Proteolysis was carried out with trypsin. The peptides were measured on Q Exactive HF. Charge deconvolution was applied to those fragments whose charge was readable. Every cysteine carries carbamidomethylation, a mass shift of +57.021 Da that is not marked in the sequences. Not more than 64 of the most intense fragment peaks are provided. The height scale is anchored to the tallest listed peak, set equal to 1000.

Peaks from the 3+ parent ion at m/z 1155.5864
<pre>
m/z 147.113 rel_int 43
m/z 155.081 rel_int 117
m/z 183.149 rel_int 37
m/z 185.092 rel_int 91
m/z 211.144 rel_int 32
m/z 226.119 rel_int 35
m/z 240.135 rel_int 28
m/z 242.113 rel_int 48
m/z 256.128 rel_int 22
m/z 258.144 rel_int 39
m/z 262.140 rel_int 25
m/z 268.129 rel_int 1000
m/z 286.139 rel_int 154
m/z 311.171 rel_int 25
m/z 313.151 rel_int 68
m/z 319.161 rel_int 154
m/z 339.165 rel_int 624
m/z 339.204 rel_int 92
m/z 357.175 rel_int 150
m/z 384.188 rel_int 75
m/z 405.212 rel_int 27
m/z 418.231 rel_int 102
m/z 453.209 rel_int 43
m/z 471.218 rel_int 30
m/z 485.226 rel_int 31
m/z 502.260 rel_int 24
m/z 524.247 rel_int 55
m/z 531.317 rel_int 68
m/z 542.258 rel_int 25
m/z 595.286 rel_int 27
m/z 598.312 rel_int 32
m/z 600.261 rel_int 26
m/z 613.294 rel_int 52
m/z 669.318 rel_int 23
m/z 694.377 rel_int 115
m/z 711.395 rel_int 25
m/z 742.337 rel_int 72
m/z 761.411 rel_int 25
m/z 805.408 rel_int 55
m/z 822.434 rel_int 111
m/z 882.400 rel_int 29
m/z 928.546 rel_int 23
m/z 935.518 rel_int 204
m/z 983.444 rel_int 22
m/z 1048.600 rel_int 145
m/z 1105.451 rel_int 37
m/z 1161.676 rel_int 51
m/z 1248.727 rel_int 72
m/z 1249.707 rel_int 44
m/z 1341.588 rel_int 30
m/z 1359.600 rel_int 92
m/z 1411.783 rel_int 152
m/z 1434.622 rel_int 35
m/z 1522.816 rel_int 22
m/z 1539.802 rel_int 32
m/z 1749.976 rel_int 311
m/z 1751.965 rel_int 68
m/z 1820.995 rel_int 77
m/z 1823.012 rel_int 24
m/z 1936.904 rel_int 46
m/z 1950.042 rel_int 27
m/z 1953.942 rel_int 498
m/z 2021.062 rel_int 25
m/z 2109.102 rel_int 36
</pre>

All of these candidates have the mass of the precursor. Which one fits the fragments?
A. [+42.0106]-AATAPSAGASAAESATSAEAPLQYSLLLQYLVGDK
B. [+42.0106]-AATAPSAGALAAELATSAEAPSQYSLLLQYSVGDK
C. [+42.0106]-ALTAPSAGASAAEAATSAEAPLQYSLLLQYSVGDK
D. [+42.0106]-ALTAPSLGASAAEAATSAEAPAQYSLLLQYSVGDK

Answer: A
Compare the matched b and y ions: 19 for A, 8 for B, 4 for C and 4 for D.

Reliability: 99%
Fragment ions:
y1	147.11
internal PL-28	183.15
b2	185.09
internal PL	211.14
internal APS	256.13
a3	258.14
y2	262.14
b3-18	268.13
b3	286.14
internal PSAG	313.15
y3	319.16
b4-18	339.17
internal PLQ	339.20
b4	357.18
internal PSAGA	384.19
internal LQY	405.21
y4	418.23
internal PSAGAS	471.22
y5	531.32
b8	669.32
y6	694.38
y13-18^2+	761.41
y7-17	805.41
y7	822.43
y8	935.52
y9	1048.60
y10	1161.68
y11	1248.73
y12	1411.78
y13-17	1522.82
y15	1749.98
y16	1821.00
y17	1950.04